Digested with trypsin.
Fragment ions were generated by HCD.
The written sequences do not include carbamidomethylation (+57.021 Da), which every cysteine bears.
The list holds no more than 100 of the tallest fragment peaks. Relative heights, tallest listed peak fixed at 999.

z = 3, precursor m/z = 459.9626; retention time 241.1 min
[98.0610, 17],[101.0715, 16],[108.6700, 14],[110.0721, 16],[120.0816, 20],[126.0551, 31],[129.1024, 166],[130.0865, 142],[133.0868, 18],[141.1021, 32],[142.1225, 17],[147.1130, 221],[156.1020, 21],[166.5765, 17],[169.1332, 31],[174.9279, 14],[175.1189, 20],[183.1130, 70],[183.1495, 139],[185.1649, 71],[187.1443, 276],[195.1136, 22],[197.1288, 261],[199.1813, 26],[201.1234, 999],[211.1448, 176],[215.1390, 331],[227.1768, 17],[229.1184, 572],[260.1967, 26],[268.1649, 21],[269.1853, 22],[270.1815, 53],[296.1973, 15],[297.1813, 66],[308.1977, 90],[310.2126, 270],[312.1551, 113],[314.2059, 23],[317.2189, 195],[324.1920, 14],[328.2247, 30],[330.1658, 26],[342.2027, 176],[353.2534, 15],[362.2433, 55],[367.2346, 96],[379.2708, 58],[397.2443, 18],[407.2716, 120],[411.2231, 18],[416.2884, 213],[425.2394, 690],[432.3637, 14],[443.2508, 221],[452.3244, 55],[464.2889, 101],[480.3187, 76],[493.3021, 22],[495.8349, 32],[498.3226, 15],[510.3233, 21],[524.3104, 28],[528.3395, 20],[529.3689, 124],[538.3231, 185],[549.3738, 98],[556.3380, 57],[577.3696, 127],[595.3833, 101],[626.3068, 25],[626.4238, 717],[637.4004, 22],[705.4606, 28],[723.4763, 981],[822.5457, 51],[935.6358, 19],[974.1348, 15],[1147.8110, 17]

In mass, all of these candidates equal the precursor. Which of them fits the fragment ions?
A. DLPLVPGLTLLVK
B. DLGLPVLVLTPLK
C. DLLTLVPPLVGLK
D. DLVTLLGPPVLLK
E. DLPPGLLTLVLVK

Candidate C. In terms of matched b and y ions, the counts are 3 for A, 3 for B, 14 for C, 6 for D and 2 for E.

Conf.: 99%
Peak identities: 201.1234 = a2+ | 723.4763 = y7+ | 626.4238 = y6+ | 425.2394 = b4-H2O+ | 229.1184 = b2+ | 215.1390 = int. LT | 187.1443 = int. LT-CO | 310.2126 = int. LVP | 197.1288 = int. VP | 147.1130 = y1+ | 443.2508 = b4+ | 416.2884 = y4+ | 317.2189 = y3+ | 538.3231 = b5-H2O+ | 211.1448 = int. PL | 342.2027 = b3+ | 129.1024 = y1-H2O+ | 130.0865 = y1-NH3+ | 183.1495 = int. PL-CO | 577.3696 = int. PPLVGL | 529.3689 = y5+ | 464.2889 = int. PPLVG | 367.2346 = int. PLVG | 308.1977 = int. PPL | 480.3187 = int. PLVGL | 556.3380 = b5+ | 362.2433 = y7++ | 270.1815 = int. LVG | 822.5457 = y8+ | 169.1332 = int. VP-CO | 328.2247 = int. LLT | 260.1967 = y2+ | 199.1813 = int. LL-CO | 314.2059 = a3+ | 195.1136 = int. PP | 528.3395 = a5+ | 935.6358 = y9+ | 227.1768 = int. LL | 324.1920 = b3-H2O+